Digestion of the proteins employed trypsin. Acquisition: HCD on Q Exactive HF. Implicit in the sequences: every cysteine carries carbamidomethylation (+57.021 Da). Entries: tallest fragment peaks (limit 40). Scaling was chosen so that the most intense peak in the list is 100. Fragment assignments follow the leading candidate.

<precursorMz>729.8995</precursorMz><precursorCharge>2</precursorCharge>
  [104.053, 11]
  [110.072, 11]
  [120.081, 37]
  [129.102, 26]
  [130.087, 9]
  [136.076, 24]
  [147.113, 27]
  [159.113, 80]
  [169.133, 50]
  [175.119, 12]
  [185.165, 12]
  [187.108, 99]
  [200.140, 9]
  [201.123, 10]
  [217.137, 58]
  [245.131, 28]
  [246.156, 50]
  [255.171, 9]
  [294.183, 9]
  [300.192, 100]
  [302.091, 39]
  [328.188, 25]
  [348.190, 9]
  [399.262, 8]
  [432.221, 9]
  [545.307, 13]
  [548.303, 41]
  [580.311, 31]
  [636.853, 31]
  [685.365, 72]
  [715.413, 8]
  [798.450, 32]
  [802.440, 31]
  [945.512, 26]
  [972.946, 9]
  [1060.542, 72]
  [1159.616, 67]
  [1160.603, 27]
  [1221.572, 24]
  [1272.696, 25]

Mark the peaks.
300.192 is b3 | 187.108 is b2 | 159.113 is a2 | 1060.542 is y9 | 685.365 is y6 | 1159.616 is y10 | 548.303 is y5 | 120.081 is imm. F | 798.450 is y7 | 636.853 is y11²⁺ | 580.311 is y10²⁺ | 147.113 is y1 | 945.512 is y8 | 129.102 is y1-H2O | 328.188 is internal IVD | 1272.696 is y11 | 110.072 is imm. H | 201.123 is internal SL | 348.190 is y3 | 130.087 is y1-NH3 | 399.262 is b4

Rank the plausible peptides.
SVIVDFIHSLNSK (99%)
Apparently also in the isolation window: IMEIDDHIGCAMSGLIADAR, 3+, precursor 730.01. Ions: 175.119 is y1 | 245.131 is b2 | 246.156 is y2 | 432.221 is y4 | 545.307 is y5 | 715.413 is y7 | 802.440 is y8 | 1221.572 is y12